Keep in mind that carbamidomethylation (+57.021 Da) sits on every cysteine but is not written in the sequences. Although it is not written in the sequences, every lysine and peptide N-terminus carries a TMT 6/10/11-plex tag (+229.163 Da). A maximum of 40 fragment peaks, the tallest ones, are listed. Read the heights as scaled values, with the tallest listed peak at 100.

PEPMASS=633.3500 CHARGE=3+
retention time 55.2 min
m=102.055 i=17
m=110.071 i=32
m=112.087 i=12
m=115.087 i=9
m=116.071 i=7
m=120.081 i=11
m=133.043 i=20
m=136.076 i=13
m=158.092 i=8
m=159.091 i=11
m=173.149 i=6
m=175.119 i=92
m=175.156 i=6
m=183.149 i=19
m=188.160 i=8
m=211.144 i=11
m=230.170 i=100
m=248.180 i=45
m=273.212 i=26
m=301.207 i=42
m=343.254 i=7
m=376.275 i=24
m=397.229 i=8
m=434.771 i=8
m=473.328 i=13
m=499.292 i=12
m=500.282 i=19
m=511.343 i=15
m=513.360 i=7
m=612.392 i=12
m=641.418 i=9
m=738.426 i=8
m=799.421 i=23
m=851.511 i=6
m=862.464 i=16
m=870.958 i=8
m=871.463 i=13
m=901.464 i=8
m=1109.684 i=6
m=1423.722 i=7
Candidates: {"APLTCEELVRPLDR": "very high"}
PTMs: only the fixed ones
Elemental formula: C79[13C]4H141N22[15N]O25S
Calculated monoisotopic mass: 1897.0294 Da
Bonds covered: 7 of 13
Protein match: Uncharacterized protein (I3KZI3)
Neutral mass: 1897.028 Da
Termini: one end was not made by the enzyme
Order not fixed by the main ion series: P2-L3, C5-E6, L8-R10, P11-D13
Matched peaks: 175.119 y1, 500.282 y4, 434.771 y7++, 499.292 y8++, 799.421 y13++, 301.207 b1, 511.343 b3, 612.392 b4, 901.464 b6, 862.464 b13++, 158.092 y1-NH3, 738.426 y6-NH3, 851.511 y7-NH3, 273.212 a1, 183.149 internal PL-CO, 211.144 internal PL, 102.055 immonium E, 112.087 immonium R-NH3, 133.043 immonium C(cam), 230.170 tag ion

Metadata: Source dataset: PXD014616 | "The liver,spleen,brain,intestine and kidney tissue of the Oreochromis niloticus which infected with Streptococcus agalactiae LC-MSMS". Taxon: Oreochromis niloticus niloticus. The sample: fraction: 10. Proteins were digested with trypsin. Instrument: Q Exactive (fragmentation by HCD).